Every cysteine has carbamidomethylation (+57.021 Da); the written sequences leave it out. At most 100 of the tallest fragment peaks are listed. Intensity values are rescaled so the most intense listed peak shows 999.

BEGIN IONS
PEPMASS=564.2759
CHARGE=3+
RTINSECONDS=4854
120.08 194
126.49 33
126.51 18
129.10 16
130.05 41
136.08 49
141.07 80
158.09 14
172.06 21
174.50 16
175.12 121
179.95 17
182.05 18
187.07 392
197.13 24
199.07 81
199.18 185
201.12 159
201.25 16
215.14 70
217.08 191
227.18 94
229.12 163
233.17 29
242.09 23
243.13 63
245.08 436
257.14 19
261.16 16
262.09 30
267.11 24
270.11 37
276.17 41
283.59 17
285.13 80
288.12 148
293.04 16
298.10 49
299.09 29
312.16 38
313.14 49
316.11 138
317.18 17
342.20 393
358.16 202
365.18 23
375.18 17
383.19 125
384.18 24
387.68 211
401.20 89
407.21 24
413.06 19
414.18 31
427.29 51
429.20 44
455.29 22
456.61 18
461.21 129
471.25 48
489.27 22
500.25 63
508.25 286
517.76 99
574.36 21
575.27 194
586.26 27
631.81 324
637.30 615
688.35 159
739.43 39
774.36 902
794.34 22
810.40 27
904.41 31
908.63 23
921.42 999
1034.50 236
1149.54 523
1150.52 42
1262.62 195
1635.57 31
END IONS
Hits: {"AN[Deamidated]ELLDIFHETMTR": "almost certain"}
Modifications: deamidation on N2 | Elemental formula: C73H115N19O25S | Theoretical neutral mass: 1689.8032 Da | Explained intensity: 87% | Measured neutral mass: 1689.806 Da | Order not shown by the fragments: none
Marked peaks: 175.12 = y(1) | 276.17 = y(2) | 407.21 = y(3) | 508.25 = y(4) | 637.30 = y(5) | 774.36 = y(6) | 387.68 = y(6)(2+) | 921.42 = y(7) | 461.21 = y(7)(2+) | 1034.50 = y(8) | 517.76 = y(8)(2+) | 1149.54 = y(9) | 575.27 = y(9)(2+) | 1262.62 = y(10) | 631.81 = y(10)(2+) | 688.35 = y(11)(2+) | 810.40 = y(13)(2+) | 187.07 = b(2) | 316.11 = b(3) | 429.20 = b(4) | 158.09 = y(1)-NH3 | 904.41 = y(7)-NH3 | 298.10 = b(3)-H2O | 299.09 = b(3)-NH3 | 288.12 = a(3) | 401.20 = a(4) | 199.18 = int(LL-CO) | 201.12 = int(LD-CO) | 215.14 = int(EL-CO) | 217.08 = int(N[Deamidated]E-CO) | 227.18 = int(LL) | 229.12 = int(LD) | 233.17 = int(IF-CO) | 243.13 = int(EL) | 245.08 = int(N[Deamidated]E) | 257.14 = int(FH-CO) | 261.16 = int(IF) | 267.11 = int(HE) | 285.13 = int(FH) | 342.20 = int(LLD) | 358.16 = int(N[Deamidated]EL) | 414.18 = int(FHE) | 471.25 = int(N[Deamidated]ELL) | 489.27 = int(LDIF) | 120.08 = imm. F

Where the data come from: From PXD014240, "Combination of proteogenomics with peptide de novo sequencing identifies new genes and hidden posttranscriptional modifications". organism=Sordaria macrospora. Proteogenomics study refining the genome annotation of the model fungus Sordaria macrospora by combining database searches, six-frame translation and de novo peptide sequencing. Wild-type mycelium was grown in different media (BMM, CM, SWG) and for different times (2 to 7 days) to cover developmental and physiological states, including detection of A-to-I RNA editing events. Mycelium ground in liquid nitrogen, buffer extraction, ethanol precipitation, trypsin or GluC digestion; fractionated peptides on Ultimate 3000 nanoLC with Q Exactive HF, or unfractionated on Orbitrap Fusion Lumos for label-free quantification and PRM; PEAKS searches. Sample details: strain: R19027 (wild type); genotype: wild type; genome: PRJNA391581; material: mycelium; time: 7 days; medium: BMM liquid medium; method: trypsin digestion, pH 8. The sample was digested using trypsin.